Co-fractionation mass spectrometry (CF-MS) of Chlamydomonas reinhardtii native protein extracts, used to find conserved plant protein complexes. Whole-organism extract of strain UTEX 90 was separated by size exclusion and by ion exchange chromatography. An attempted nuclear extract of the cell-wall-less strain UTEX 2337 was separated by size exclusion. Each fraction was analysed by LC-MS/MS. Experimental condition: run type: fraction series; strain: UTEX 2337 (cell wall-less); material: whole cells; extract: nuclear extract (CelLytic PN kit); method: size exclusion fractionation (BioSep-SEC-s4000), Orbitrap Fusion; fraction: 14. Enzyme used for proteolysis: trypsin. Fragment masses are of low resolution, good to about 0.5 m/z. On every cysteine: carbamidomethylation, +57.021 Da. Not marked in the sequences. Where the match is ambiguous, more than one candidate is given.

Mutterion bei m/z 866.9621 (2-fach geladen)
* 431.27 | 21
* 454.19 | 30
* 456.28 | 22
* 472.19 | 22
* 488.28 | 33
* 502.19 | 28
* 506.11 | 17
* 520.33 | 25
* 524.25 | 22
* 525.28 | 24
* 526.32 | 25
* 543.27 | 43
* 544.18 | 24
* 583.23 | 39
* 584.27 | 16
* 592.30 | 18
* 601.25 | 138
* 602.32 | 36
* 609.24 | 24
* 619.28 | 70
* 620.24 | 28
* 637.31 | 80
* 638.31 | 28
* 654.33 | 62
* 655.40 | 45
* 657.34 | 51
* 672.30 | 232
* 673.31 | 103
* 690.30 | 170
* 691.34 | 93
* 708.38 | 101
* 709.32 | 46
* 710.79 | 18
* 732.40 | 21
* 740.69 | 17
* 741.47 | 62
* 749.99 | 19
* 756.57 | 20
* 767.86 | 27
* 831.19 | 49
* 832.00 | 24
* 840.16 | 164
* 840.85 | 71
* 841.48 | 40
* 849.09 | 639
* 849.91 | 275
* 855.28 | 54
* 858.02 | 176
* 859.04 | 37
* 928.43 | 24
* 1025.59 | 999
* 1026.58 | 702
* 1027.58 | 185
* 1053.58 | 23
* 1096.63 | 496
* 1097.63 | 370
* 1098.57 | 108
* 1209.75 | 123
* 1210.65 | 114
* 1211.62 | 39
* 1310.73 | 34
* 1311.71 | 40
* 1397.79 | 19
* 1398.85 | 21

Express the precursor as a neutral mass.
That works out to 1731.910 Da: (m/z − 1.00728) × 2.

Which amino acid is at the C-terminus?
K, that is, lysine.

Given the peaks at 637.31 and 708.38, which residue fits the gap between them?
Gap 71.07: alanine (A), residue mass 71.04.

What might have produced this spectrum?
FSTSTLAPATVYFTVK (secure)

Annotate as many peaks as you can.
524.25 b5 | 619.28 b6-H2O | 620.24 b6-H2O isotope | 637.31 b6 | 638.31 b6 isotope | 657.34 y5 | 690.30 b7-H2O | 691.34 b7-H2O isotope | 708.38 b7 | 709.32 b7 isotope | 858.02 precursor-H2O 2+ | 1025.59 y9 | 1026.58 y9 isotope | 1096.63 y10 | 1097.63 y10 isotope | 1209.75 y11 | 1210.65 y11 isotope | 1310.73 y12 | 1397.79 y13 | 1398.85 y13 isotope

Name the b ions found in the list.
b5, b6 and b7.

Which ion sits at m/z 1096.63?
That peak, m/z 1096.63, is y10: the last 10 residues (APATVYFTVK), charge 1+.

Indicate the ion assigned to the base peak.
Identity of m/z 1025.59: y9 - the last 9 residues (PATVYFTVK), charge 1+.